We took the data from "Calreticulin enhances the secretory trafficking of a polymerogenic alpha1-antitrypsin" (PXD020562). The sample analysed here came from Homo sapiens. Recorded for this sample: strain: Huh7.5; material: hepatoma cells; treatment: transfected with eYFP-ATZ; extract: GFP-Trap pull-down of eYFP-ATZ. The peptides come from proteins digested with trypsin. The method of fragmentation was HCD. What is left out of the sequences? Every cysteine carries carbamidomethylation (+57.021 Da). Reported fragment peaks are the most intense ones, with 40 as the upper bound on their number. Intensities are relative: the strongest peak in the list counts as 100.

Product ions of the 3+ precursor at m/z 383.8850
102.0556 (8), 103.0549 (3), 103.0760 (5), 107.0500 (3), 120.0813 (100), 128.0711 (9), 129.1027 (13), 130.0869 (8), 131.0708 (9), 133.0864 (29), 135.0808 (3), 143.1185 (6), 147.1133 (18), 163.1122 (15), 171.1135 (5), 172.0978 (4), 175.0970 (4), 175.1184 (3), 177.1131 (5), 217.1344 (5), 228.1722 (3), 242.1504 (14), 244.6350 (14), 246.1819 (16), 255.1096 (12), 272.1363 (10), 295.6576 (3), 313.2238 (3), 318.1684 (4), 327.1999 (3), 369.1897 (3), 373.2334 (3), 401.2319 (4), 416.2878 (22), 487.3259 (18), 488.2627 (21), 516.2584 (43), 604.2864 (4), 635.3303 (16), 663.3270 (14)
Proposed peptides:
* DRPFFAGLVK: firm
Modifications: none; Elemental formula: C55H84N14O13; Calculated monoisotopic mass: 1148.6342 Da; Share of listed intensity explained: 72%; Backbone bonds with an ion: 7 of 9; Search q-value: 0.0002; Observed mass: 1148.633 Da
Fragment annotation:
120.08 F immonium
129.10 y1-H2O
130.09 y1-NH3
143.12 int GL-CO
147.11 y1
171.11 int GL
228.17 y2-H2O
242.15 int AGL
246.18 y2
255.11 b2-NH3
272.14 b2
369.19 b3
401.23 int RPF
416.29 y4
487.33 y5
488.26 a4
516.26 b4
635.33 a5
663.33 b5